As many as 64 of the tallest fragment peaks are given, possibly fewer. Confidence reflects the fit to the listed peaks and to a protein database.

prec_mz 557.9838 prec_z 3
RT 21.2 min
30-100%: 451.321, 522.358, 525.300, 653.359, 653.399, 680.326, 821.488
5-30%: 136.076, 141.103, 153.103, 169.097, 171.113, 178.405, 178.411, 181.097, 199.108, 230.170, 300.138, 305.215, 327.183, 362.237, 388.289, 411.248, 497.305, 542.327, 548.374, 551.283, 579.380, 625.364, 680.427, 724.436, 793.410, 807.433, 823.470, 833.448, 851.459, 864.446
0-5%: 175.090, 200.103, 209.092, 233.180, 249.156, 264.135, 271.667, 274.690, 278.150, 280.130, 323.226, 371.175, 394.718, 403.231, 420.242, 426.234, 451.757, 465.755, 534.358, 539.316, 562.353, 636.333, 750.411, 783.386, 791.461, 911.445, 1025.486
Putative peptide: [TMTpro]-GYQPTPAMAK[TMTpro] [99%]
Elemental formula: C63[13C]14H124N14[15N]4O20S
Error: -0.9 ppm
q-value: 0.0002
Species: Homo sapiens
Measured neutral mass: 1670.930 Da
Identified fragments:
m/z 451.321: y1+
m/z 522.358: y2+
m/z 653.399: y3+
m/z 724.436: y4+
m/z 821.488: y5+
m/z 411.248: y5++
m/z 362.237: b1+
m/z 525.300: b2+
m/z 653.359: b3+
m/z 750.411: b4+
m/z 851.459: b5+
m/z 636.333: b3-NH3+
m/z 833.448: b5-H2O+
m/z 497.305: a2+
m/z 625.364: a3+
m/z 823.470: a5+
m/z 141.103: PA-CO internal
m/z 169.097: PA internal
m/z 171.113: PT-CO internal
m/z 181.097: PT-H2O internal
m/z 199.108: PT internal
m/z 300.138: PAM internal
m/z 371.175: PAMA internal
m/z 136.076: imm Y
m/z 305.215: cleaved tag

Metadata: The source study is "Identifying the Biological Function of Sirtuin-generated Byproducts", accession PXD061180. Species of origin: Homo sapiens. Sample conditions: strain: HCT116; material: cell lysate; extract: soluble fraction after 48-58 °C heat gradient; multiplexed treatments: water control, O-acetyl-ADP-ribose, ADP-ribose, nicotinamide, NAD, AMP (1 mM each). The peptides result from digestion with trypsin. The spectra come from Orbitrap Fusion Lumos, and fragmentation was by HCD.